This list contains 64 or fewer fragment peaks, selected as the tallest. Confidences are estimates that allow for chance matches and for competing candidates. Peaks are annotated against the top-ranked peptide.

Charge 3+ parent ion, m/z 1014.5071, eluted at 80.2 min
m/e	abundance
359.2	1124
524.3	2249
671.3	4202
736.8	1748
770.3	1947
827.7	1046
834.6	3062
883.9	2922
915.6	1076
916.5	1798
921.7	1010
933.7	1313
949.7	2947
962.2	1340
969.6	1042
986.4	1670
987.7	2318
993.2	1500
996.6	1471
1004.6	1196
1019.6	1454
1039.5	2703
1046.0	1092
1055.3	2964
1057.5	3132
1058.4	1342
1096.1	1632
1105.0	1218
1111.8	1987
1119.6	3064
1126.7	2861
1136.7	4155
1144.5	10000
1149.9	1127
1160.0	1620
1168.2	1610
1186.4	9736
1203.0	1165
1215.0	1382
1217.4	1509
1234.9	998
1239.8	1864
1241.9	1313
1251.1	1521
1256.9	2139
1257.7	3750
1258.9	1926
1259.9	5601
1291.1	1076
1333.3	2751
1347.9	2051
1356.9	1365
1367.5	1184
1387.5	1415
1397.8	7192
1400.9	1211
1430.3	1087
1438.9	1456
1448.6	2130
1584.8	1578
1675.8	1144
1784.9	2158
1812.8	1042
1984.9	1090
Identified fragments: 524.3: y4+ | 671.3: y5+ | 770.3: y6+ | 1057.5: y9+ | 1144.5: y10+ | 1257.7: y11+ | 962.2: y18++ | 1019.6: y19++ | 1055.3: y20++ | 1105.0: y21++ | 1356.9: y26++ | 834.6: b8+ | 1004.6: b10+ | 1119.6: b11+ | 1400.9: b14+ | 736.8: b15++ | 1584.8: b16+ | 1784.9: b18+ | 949.7: b19++ | 1984.9: b20+ | 993.2: b20++ | 1136.7: b23++ | 1186.4: b24++ | 1259.9: b25++ | 1333.3: b26++ | 1397.8: b27++ | 1448.6: b28++ | 359.2: y3-H2O+ | 1039.5: y9-H2O+ | 1347.9: y26-H2O++ | 915.6: b9-H2O+ | 916.5: b9-NH3+ | 986.4: b10-H2O+ | 827.7: y7+ or b17-H2O++ | 1058.4: y9+ isotope
Peptide call: SLENFDGAVADPALALSILSDN[Deamidated]GVFFETK
How sure: highly likely
Lower-ranked matches: -
Modified residues: deamidation on N22 | Calculated mass: 3040.4917 Da | Mass error: +2.5 ppm | Bond coverage: 17 of 28 | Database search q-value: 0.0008 | Protein's organism: Butyrivibrio fibrisolvens | Precursor neutral mass: 3040.499 Da

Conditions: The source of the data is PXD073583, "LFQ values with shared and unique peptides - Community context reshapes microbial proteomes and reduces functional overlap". Synthetic consortia of gut-derived bacteria were grown as single cultures, pairwise cultures and four-member communities in YCFA medium with wheat straw fiber or fructose as the carbon source. Proteomes of cell pellets and supernatants were profiled to test how community partners, versus carbon source, shape each species' protein abundance and functional overlap. Sample conditions: medium: YCFA medium. Protease for the digest: trypsin. Fragmentation was carried out by CID. The fragment scans are low resolution (about ±0.5 m/z).